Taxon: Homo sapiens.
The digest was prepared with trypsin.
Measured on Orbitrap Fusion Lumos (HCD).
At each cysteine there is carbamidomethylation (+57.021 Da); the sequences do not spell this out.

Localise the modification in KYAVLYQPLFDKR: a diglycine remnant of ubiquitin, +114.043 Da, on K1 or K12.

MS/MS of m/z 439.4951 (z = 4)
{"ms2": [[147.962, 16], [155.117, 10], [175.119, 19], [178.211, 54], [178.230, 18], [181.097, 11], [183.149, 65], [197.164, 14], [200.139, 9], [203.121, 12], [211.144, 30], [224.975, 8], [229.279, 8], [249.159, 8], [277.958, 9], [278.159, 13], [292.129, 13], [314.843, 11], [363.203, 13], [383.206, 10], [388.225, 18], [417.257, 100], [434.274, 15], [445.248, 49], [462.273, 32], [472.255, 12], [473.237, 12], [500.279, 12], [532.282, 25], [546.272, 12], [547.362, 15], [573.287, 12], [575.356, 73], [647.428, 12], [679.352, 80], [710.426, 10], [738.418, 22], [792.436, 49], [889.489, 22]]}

K12, not K1, is consistent with y2+ at 417.257, b5+ at 575.356 and y4+ at 679.352. Site = K12; peptide = KYAVLYQPLFDK(+114.04)R.

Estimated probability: 99%
Labelled peaks: 175.119 [y1+], 417.257 [y2+], 532.282 [y3+], 679.352 [y4+], 792.436 [y5+], 889.489 [y6+], 445.248 [y6++], 363.203 [b3+], 462.273 [b4+], 575.356 [b5+], 738.418 [b6+], 434.274 [a4+], 547.362 [a5+], 710.426 [a6+], 183.149 [int PL-CO], 211.144 [int PL], 292.129 [int YQ], 473.237 [int PLFD]